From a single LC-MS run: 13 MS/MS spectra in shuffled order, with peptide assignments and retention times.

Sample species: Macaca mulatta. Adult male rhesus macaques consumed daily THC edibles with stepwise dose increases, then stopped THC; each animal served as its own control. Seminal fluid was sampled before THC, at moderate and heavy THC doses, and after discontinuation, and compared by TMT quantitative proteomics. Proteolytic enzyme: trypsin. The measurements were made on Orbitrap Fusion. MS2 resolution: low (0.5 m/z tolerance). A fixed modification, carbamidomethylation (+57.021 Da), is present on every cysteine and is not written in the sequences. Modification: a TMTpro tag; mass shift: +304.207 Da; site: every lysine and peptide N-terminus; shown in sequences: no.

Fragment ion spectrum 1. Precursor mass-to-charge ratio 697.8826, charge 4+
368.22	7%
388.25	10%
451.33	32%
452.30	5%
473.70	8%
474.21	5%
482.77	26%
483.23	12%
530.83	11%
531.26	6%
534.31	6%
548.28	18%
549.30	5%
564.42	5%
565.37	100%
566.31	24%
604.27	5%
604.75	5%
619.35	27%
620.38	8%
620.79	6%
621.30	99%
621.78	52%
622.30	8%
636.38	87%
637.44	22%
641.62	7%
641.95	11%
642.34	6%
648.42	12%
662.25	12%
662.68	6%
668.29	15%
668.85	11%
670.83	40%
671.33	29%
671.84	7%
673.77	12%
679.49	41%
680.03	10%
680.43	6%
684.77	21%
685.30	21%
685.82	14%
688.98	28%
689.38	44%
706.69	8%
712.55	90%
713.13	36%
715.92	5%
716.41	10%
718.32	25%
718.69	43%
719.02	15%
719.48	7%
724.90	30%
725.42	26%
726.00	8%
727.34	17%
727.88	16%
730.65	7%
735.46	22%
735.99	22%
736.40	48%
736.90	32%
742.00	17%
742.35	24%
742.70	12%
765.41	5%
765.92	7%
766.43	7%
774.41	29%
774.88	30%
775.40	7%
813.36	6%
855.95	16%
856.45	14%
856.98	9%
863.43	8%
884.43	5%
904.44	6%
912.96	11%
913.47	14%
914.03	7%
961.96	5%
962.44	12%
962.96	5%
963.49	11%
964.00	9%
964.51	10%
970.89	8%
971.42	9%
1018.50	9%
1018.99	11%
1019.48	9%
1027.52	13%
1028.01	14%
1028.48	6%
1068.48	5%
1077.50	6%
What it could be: {"TQGGSQTNYVLQTEELVANK": "almost certain"}
Marked peaks: 451.33 y1, 452.30 y1 M+1, 534.31 b2, 565.37 y2, 566.31 y2 M+1, 619.35 y3-NH3, 620.38 y3-NH3 M+1, 636.38 y3, 637.44 y3 M+1, 648.42 b4, 670.83 b10^2, 724.90 y10^2, 727.34 b11^2, 735.46 y4, 774.88 y11^2, 855.95 y12^2, 863.43 b6, 913.47 y13^2, 961.96 b15-H2O^2, 964.00 y14^2, 970.89 b15^2, 1027.52 y15^2 or b16^2
Eluted at 94.3 min

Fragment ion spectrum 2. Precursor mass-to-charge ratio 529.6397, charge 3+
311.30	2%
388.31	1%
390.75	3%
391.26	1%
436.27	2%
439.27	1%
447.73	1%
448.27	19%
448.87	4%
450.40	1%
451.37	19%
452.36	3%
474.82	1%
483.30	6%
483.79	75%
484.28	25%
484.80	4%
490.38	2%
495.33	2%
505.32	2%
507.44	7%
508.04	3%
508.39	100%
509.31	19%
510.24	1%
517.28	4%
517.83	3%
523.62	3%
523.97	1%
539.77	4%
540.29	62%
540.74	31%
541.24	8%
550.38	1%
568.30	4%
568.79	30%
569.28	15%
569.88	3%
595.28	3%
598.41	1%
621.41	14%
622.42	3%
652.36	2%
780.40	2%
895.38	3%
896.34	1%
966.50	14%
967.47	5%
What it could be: {"AEFQDALGK": "almost certain"}
Marked peaks: 390.75 b4^2, 448.27 b5^2, 451.37 y1, 452.36 y1 M+1, 483.79 b6^2, 490.38 y2-H2O, 505.32 b2, 508.39 y2, 509.31 y2 M+1, 540.29 b7^2, 568.79 b8^2, 621.41 y3, 622.42 y3 M+1, 652.36 b3, 780.40 b4, 895.38 b5, 896.34 b5 M+1, 966.50 b6, 967.47 b6 M+1
Eluted at 72.8 min

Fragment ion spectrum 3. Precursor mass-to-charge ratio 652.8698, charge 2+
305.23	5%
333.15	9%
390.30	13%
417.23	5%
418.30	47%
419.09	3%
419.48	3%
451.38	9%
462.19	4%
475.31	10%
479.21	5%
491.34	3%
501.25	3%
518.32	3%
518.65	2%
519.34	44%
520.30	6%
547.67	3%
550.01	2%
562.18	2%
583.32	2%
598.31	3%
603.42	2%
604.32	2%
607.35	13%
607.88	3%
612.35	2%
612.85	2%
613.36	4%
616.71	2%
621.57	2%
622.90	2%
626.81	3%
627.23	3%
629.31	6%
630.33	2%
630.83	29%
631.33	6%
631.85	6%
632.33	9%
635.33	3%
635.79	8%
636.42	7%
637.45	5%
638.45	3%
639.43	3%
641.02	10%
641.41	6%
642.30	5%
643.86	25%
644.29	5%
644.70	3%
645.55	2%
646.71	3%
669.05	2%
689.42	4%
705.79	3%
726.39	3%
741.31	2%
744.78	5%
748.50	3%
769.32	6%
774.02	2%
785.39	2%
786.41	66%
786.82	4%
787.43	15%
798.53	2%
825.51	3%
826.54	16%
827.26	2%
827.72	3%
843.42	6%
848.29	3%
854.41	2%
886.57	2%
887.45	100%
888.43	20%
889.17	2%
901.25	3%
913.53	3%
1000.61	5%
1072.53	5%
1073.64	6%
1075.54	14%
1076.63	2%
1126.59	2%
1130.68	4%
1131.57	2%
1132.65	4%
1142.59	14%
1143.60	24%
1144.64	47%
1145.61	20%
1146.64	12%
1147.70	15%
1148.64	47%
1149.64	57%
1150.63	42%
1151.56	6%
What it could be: {"ITPPISCGR": "almost certain"}
Marked peaks: 390.30 a1, 418.30 b1, 462.19 y4-NH3, 479.21 y4, 491.34 a2, 501.25 b2-H2O, 519.34 b2, 520.30 b2 M+1, 598.31 b3-H2O, 643.86 parent-H2O^2, 689.42 y6, 786.41 y7, 826.54 b5, 887.45 y8, 888.43 y8 M+1, 913.53 b6, 1073.64 b7, 1130.68 b8, 1131.57 b8 M+1
Eluted at 55.5 min

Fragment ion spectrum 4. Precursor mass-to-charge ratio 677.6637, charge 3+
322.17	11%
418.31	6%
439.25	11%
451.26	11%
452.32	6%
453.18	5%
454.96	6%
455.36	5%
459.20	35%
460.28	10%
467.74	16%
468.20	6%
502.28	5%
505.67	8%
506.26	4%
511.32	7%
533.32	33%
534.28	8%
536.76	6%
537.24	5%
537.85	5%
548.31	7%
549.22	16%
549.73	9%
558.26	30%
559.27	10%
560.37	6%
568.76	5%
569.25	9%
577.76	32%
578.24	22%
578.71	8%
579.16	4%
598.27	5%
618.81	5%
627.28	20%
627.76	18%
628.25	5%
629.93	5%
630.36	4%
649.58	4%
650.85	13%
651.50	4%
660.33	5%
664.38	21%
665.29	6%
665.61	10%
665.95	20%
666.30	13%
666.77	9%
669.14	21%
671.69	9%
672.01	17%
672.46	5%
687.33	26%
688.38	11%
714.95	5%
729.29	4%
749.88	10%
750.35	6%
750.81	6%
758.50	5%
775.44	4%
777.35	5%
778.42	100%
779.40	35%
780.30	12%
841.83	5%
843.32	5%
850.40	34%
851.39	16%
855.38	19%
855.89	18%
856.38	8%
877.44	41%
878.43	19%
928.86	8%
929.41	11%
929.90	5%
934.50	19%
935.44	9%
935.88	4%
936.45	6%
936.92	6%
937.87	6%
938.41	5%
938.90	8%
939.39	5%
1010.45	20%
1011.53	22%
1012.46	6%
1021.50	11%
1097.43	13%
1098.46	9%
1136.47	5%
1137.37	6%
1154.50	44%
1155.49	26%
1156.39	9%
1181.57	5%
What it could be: {"LDMNVGSCYEVHFR": "almost certain"}
Marked peaks: 322.17 y2, 418.31 b1, 459.20 y3, 460.28 y3 M+1, 505.67 y7^2, 511.32 b7^2, 533.32 b2, 534.28 b2 M+1, 549.22 y8^2, 558.26 y4, 559.27 y4 M+1, 577.76 y9^2, 627.28 y10^2, 664.38 b3, 665.29 b3 M+1, 671.69 parent-H2O^3, 687.33 y5, 688.38 y5 M+1, 749.88 y12^2, 778.42 b4, 779.40 b4 M+1, 850.40 y6, 851.39 y6 M+1, 855.38 b12^2, 877.44 b5, 878.43 b5 M+1, 929.41 b13^2, 934.50 b6, 935.44 b6 M+1, 1010.45 y7, 1021.50 b7, 1097.43 y8, 1098.46 y8 M+1, 1154.50 y9, 1155.49 y9 M+1, 1181.57 b8
Eluted at 88.2 min

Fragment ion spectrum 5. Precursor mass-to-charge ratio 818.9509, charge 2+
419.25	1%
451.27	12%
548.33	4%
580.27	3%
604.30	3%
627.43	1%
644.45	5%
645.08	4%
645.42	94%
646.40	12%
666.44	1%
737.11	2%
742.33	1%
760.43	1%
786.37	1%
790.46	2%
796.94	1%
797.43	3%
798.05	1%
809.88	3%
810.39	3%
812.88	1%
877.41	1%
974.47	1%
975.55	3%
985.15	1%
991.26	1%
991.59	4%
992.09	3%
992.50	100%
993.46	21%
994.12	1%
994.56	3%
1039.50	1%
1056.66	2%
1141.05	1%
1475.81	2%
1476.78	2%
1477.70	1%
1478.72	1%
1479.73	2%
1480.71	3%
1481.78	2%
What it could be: {"NGQWSDPPK": "almost certain"}
Marked peaks: 419.25 b1, 451.27 y1, 548.33 y2, 604.30 b3, 645.42 y3, 646.40 y3 M+1, 790.46 b4, 809.88 parent-H2O^2, 877.41 b5, 974.47 b6-H2O, 975.55 b6-NH3, 992.50 b6, 993.46 b6 M+1
Eluted at 53.9 min

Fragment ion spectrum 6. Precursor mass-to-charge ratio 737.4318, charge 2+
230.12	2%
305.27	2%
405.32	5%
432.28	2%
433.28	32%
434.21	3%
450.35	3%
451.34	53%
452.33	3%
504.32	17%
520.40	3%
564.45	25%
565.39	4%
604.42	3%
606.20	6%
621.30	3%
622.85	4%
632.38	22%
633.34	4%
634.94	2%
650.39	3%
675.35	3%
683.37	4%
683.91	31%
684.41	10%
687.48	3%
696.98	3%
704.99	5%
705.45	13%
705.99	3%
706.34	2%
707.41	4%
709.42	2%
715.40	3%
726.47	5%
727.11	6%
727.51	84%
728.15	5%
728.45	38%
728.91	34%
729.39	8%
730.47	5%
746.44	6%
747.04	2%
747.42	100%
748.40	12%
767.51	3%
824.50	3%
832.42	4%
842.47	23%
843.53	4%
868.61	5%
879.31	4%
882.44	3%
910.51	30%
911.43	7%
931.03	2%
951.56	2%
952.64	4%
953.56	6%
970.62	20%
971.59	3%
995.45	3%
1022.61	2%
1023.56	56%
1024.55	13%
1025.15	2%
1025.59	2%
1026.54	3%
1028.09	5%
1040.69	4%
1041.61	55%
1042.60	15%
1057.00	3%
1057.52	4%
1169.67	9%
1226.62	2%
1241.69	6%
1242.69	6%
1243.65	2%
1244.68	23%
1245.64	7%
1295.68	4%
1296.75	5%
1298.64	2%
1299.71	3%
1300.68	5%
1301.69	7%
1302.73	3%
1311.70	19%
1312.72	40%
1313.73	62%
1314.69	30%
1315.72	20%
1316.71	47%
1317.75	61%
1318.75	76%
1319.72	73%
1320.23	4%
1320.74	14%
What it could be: {"QAQDYLK": "almost certain"}
Marked peaks: 405.32 a1, 433.28 b1, 434.21 b1 M+1, 451.34 y1, 452.33 y1 M+1, 504.32 b2, 564.45 y2, 565.39 y2 M+1, 604.42 a3, 632.38 b3, 633.34 b3 M+1, 727.51 y3, 728.91 parent-H2O^2, 747.42 b4, 748.40 b4 M+1, 824.50 y4-H2O, 842.47 y4, 843.53 y4 M+1, 882.44 a5, 910.51 b5, 911.43 b5 M+1, 952.64 y5-H2O, 953.56 y5-NH3, 970.62 y5, 971.59 y5 M+1, 1023.56 b6, 1041.61 y6, 1042.60 y6 M+1
Eluted at 56.9 min

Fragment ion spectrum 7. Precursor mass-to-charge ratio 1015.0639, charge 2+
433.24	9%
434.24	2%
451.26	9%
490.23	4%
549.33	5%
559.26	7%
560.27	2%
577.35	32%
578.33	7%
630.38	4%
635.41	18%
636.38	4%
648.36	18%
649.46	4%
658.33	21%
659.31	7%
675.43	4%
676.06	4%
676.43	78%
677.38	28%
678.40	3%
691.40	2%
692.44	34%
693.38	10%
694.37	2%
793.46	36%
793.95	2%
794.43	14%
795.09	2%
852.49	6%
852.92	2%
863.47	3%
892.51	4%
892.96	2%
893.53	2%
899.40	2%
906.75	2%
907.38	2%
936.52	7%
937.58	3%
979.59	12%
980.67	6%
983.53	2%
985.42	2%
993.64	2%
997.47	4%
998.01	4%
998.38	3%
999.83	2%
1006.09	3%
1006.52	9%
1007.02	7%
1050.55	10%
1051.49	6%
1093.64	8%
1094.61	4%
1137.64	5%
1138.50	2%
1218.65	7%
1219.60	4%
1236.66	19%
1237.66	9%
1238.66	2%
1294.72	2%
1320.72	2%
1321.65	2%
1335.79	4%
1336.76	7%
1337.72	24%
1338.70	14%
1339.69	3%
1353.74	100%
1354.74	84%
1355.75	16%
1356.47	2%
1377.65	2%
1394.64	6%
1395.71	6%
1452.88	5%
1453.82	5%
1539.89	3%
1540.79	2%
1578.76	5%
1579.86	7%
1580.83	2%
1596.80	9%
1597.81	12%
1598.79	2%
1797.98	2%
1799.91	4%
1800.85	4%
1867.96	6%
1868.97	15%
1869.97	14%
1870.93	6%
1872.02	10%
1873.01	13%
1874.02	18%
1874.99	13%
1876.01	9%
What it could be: {"QGSVPYNSVTGPSK": "almost certain"}
Marked peaks: 433.24 b1, 451.26 y1, 549.33 a3, 559.26 b3-H2O, 577.35 b3, 578.33 b3 M+1, 635.41 y3, 636.38 y3 M+1, 648.36 a4, 658.33 b4-H2O, 675.43 y4-NH3, 676.43 b4, 692.44 y4, 693.38 y4 M+1, 793.46 y5, 892.51 y6, 936.52 b6, 937.58 b6 M+1, 979.59 y7, 980.67 y7 M+1, 1006.09 parent-H2O^2, 1050.55 b7, 1051.49 b7 M+1, 1093.64 y8, 1094.61 y8 M+1, 1137.64 b8, 1138.50 b8 M+1, 1218.65 b9-H2O, 1236.66 b9, 1237.66 b9 M+1, 1320.72 b10-NH3, 1335.79 y10-H2O, 1336.76 y10-NH3, 1337.72 b10, 1338.70 b10 M+1, 1353.74 y10, 1354.74 y10 M+1, 1377.65 b11-NH3, 1394.64 b11, 1395.71 b11 M+1, 1452.88 y11, 1453.82 y11 M+1, 1539.89 y12, 1540.79 y12 M+1, 1579.86 y13-NH3, 1580.83 y13-NH3 M+1, 1596.80 y13
Eluted at 58.1 min

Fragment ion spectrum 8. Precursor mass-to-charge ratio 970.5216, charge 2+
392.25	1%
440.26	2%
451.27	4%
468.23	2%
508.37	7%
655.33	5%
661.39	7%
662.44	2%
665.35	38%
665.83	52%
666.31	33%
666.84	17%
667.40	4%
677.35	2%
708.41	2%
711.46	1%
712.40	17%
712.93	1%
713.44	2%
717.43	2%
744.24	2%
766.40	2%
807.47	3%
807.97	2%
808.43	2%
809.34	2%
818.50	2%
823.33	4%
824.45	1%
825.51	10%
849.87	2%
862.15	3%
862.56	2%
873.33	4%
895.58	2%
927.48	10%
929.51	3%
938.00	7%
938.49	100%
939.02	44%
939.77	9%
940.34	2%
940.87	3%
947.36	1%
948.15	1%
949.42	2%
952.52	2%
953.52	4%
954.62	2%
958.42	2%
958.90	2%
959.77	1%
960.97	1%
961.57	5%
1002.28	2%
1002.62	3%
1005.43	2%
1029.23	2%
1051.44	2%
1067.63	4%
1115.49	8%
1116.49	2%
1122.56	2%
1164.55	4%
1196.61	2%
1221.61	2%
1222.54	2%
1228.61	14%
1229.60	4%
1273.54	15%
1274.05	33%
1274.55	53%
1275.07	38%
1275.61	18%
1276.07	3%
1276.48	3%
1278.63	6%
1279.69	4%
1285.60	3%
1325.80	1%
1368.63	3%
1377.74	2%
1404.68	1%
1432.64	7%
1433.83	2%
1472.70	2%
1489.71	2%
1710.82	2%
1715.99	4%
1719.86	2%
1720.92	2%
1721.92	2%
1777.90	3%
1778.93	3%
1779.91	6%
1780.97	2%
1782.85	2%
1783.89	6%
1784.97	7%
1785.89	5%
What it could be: {"YM(ox)EEEILGFGK": "almost certain"}
Marked peaks: 451.27 y1, 508.37 y2, 655.33 y3, 712.40 y4, 807.47 y5-H2O, 825.51 y5, 873.33 b4, 938.49 y6, 961.57 parent-H2O^2, 1067.63 y7, 1115.49 b6, 1116.49 b6 M+1, 1196.61 y8, 1228.61 b7, 1229.60 b7 M+1, 1285.60 b8, 1432.64 b9, 1433.83 b9 M+1, 1472.70 y10, 1489.71 b10
Eluted at 88.8 min

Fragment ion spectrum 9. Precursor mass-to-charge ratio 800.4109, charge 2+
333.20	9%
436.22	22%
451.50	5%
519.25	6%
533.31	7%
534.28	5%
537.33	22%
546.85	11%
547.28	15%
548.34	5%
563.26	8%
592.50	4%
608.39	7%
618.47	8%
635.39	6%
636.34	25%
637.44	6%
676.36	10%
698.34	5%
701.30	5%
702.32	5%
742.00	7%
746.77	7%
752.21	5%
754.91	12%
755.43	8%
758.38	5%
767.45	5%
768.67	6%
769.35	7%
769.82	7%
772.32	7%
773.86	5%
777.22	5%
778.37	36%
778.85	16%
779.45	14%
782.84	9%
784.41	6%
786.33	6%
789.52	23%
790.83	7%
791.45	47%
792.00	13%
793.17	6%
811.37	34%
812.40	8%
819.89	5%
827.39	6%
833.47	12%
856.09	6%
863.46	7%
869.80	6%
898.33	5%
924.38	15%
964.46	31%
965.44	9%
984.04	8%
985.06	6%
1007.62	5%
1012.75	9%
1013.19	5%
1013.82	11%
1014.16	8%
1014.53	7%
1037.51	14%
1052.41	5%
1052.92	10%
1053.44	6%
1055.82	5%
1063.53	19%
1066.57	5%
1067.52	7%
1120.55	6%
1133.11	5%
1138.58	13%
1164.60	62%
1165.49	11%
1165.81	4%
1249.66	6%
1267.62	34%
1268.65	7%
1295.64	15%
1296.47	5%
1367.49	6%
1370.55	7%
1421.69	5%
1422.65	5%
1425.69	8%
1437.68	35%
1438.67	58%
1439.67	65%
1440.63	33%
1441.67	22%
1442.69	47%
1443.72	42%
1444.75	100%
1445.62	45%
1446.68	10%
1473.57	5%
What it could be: {"MTVCQLTEGTR": "almost certain"}
Marked peaks: 333.20 y3, 436.22 b1, 519.25 b2-H2O, 537.33 b2, 563.26 y5, 608.39 a3, 618.47 b3-H2O, 636.34 b3, 637.44 b3 M+1, 676.36 y6, 778.37 b4-H2O, 786.33 y7-H2O, 791.45 parent-H2O^2, 924.38 b5, 964.46 y8, 965.44 y8 M+1, 1037.51 b6, 1063.53 y9, 1120.55 b7-H2O, 1138.58 b7, 1164.60 y10, 1165.49 y10 M+1, 1249.66 b8-H2O, 1267.62 b8, 1268.65 b8 M+1, 1425.69 b10
Eluted at 62.7 min

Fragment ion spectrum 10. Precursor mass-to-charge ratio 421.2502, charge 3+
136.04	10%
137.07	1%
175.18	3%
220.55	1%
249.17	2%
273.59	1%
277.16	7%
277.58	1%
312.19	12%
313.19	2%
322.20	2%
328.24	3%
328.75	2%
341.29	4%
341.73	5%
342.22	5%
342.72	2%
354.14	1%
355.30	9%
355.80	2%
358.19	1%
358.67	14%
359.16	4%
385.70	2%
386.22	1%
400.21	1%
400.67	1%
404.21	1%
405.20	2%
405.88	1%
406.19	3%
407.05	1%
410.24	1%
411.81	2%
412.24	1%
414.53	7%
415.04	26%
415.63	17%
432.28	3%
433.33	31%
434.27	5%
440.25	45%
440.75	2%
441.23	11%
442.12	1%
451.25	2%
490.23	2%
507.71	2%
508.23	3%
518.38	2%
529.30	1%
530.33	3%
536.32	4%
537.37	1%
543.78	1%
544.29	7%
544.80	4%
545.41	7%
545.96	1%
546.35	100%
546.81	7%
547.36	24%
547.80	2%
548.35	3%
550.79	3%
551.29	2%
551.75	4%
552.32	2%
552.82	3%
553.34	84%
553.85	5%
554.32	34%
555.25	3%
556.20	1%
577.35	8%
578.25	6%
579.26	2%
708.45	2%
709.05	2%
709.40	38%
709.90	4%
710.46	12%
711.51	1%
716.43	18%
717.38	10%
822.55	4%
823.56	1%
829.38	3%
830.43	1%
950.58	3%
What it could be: {"QLYLQHR": "almost certain"}
Marked peaks: 136.04 imm. Y, 175.18 y1, 312.19 y2, 355.30 b3^2, 358.67 y5^2, 411.81 b4^2, 433.33 b1, 434.27 b1 M+1, 440.25 y3, 518.38 a2, 544.29 b6^2, 546.35 b2, 553.34 y4, 709.40 b3, 716.43 y5, 717.38 y5 M+1, 822.55 b4, 823.56 b4 M+1, 829.38 y6, 830.43 y6 M+1, 950.58 b5
Eluted at 39.7 min

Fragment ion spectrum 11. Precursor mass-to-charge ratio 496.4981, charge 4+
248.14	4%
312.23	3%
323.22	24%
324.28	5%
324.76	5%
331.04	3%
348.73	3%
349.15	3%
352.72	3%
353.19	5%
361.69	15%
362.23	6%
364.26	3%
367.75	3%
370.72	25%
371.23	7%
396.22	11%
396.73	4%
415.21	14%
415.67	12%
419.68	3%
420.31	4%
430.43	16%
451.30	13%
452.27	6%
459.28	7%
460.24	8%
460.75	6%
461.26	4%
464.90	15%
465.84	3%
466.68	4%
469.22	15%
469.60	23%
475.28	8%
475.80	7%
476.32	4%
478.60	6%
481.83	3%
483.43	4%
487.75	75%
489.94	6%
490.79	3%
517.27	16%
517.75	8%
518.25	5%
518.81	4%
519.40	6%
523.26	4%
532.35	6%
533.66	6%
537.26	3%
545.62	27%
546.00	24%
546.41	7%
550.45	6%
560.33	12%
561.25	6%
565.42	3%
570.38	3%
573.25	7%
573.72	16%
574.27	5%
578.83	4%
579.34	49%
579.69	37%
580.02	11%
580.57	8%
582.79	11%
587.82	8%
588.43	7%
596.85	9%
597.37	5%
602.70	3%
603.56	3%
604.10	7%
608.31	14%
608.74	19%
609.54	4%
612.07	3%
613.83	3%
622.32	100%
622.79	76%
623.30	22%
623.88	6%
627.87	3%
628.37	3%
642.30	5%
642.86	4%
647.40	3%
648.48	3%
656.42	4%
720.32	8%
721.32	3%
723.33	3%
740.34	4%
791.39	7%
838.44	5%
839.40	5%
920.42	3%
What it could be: {"CSTSPLLEACTFHR": "almost certain"}
Marked peaks: 312.23 y2, 396.22 y6^2, 459.28 y3, 517.27 y8^2, 560.33 y4, 561.25 y4 M+1, 573.72 y9^2, 596.85 b8^2, 622.32 y10^2, 720.32 y5, 721.32 y5 M+1, 740.34 b4, 791.39 y6, 920.42 y7
Eluted at 53.8 min

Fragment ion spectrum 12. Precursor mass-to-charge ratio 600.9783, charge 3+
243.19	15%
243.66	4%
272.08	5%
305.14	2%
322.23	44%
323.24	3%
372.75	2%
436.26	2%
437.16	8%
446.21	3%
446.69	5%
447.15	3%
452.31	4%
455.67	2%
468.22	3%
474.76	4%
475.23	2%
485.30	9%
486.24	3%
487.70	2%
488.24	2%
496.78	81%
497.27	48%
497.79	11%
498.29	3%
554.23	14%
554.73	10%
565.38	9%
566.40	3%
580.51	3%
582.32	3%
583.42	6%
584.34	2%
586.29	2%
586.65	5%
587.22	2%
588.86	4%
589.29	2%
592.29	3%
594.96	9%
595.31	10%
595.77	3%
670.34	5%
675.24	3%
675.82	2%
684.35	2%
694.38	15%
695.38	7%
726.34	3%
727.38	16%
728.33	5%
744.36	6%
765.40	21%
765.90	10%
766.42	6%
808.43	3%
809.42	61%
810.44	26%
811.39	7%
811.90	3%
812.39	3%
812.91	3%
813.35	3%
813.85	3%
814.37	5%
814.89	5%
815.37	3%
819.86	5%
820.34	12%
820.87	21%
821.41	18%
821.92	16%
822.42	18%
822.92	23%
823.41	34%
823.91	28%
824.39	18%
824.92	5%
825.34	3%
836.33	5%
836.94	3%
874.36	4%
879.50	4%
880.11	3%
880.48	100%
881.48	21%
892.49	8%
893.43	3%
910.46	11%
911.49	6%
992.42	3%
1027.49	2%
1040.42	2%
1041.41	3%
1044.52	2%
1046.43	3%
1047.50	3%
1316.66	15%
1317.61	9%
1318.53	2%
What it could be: {"FLEDTFGSDGRPR": "almost certain"}
Marked peaks: 272.08 y2, 446.21 y8^2, 452.31 b1, 485.30 y4, 486.24 y4 M+1, 496.78 y9^2, 554.23 y10^2, 565.38 b2, 566.40 b2 M+1, 582.32 y5-H2O, 595.31 parent-H2O^3, 694.38 b3, 695.38 b3 M+1, 727.38 y7-NH3, 728.33 y7-NH3 M+1, 744.36 y7, 765.40 b11^2, 809.42 b4, 810.44 b4 M+1, 813.85 b12^2, 892.49 b5-H2O, 893.43 b5-H2O M+1, 910.46 b5, 911.49 b5 M+1, 992.42 y9, 1316.66 b9, 1317.61 b9 M+1
Eluted at 73.1 min

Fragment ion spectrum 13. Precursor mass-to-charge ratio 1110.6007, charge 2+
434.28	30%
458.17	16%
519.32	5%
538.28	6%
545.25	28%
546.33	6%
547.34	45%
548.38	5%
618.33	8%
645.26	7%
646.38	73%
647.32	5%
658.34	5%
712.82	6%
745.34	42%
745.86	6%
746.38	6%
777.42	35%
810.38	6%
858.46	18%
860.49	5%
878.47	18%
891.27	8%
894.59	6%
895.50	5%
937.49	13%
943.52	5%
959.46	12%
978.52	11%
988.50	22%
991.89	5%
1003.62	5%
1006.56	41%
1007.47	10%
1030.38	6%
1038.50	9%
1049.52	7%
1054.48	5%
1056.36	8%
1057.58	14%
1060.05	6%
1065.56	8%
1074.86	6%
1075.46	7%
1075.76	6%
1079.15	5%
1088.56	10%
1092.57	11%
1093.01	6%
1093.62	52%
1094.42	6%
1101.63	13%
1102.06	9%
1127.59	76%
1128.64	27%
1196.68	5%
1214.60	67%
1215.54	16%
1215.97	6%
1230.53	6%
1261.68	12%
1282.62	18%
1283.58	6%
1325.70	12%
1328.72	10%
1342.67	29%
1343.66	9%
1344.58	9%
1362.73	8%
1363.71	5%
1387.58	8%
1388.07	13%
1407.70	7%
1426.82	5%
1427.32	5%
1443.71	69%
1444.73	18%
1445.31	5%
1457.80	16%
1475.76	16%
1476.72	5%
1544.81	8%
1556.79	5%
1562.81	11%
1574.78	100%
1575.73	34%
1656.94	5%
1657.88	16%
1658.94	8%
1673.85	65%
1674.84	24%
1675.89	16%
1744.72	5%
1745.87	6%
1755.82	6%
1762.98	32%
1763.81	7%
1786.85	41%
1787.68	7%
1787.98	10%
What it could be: {"EIVMTQSPATLSLSPGER": "almost certain"}
Marked peaks: 434.28 b1, 458.17 y4, 519.32 a2, 545.25 y5, 546.33 y5 M+1, 547.34 b2, 548.38 b2 M+1, 618.33 a3, 646.38 b3, 647.32 b3 M+1, 658.34 y6, 745.34 y7, 777.42 b4, 858.46 y8, 860.49 b5-H2O, 878.47 b5, 959.46 y9, 978.52 a6, 988.50 b6-H2O, 1006.56 b6, 1007.47 b6 M+1, 1065.56 a7, 1093.62 b7, 1101.63 parent-H2O^2, 1127.59 y11, 1128.64 y11 M+1, 1196.68 y12-H2O, 1214.60 y12, 1215.54 y12 M+1, 1261.68 b9, 1325.70 y13-NH3, 1342.67 y13, 1343.66 y13 M+1, 1362.73 b10, 1363.71 b10 M+1, 1443.71 y14, 1444.73 y14 M+1, 1457.80 b11-H2O, 1475.76 b11, 1476.72 b11 M+1, 1544.81 b12-H2O, 1556.79 y15-H2O, 1562.81 b12, 1574.78 y15, 1575.73 y15 M+1, 1657.88 b13-H2O, 1673.85 y16, 1674.84 y16 M+1, 1745.87 b14-NH3, 1762.98 b14, 1763.81 b14 M+1, 1786.85 y17, 1787.68 y17 M+1
Eluted at 83.6 min